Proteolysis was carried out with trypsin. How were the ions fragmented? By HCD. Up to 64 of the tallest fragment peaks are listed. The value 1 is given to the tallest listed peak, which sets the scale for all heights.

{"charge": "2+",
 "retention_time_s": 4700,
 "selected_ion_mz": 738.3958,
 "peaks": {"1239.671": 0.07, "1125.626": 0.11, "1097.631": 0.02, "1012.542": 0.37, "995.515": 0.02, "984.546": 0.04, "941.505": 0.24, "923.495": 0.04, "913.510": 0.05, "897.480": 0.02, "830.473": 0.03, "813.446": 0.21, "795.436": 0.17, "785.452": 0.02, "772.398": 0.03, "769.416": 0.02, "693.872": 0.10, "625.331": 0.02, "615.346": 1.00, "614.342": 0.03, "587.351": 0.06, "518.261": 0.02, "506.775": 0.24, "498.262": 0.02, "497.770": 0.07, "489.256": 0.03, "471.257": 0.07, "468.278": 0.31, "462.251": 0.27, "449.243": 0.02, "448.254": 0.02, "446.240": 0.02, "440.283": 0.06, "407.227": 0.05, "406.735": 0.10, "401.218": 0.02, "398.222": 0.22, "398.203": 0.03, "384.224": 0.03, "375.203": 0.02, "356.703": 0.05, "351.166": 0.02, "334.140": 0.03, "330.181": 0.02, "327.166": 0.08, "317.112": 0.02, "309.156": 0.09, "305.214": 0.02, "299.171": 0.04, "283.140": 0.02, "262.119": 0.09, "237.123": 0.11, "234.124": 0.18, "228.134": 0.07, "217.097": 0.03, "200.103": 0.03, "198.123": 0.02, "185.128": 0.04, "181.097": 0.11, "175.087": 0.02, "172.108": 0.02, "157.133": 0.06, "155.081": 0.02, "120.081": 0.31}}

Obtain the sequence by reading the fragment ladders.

The precursor m/z of 738.3958 at charge 2+ translates to a neutral mass of 1474.777 Da.

b ions: N-terminus first, starting mass one proton (1.007):
b1 468.278: +467.271 = Y with the terminal +304.21
b2 615.346: +147.068 = F
b4 813.446: +198.100 = a gap that could be P + T
b5 941.505: +128.059 = Q
b6 1012.542: +71.037 = A
b7 1125.626: +113.084 = L/I
b8 1239.671: +114.045 = N
What is left from the last b ion to MH+ less water: 218.10 = a gap that could be A + F

Putting the steps together: [TMTpro]-YF[198.100]QALN[218.10]. This is not a full sequence. Mass does not tell L from I, so L stands for either.

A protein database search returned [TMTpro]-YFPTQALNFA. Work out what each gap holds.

Gap 198.100 -> PT (198.100)
Gap 218.10 -> FA (218.106)
Calculated mass 1474.778 Da; observed 1474.777 Da.

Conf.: high
Peak annotations: 237.123 [y2]; 351.166 [y3]; 468.278 [b1]; 615.346 [b2]; 813.446 [b4]; 941.505 [b5]; 1012.542 [b6]; 1125.626 [b7]; 1239.671 [b8]; 334.140 [y3-NH3]; 446.240 [y4-H2O]; 518.261 [y5-NH3]; 795.436 [b4-H2O]; 923.495 [b5-H2O]; 995.515 [b6-NH3]; 440.283 [a1]; 587.351 [a2]; 785.452 [a4]; 913.510 [a5]; 984.546 [a6]; 1097.631 [a7]; 157.133 [int AL-CO]; 172.108 [int QA-CO]; 185.128 [int AL]; 200.103 [int QA]; 228.134 [int LN]; 234.124 [int NF-CO]; 262.119 [int NF]; 299.171 [int ALN]; 309.156 [int PTQ-H2O]; 327.166 [int PTQ]; 375.203 [int LNF]; 398.203 [int PTQA]; 625.331 [int PTQALN]; 120.081 [imm F]; 305.214 [cleaved tag]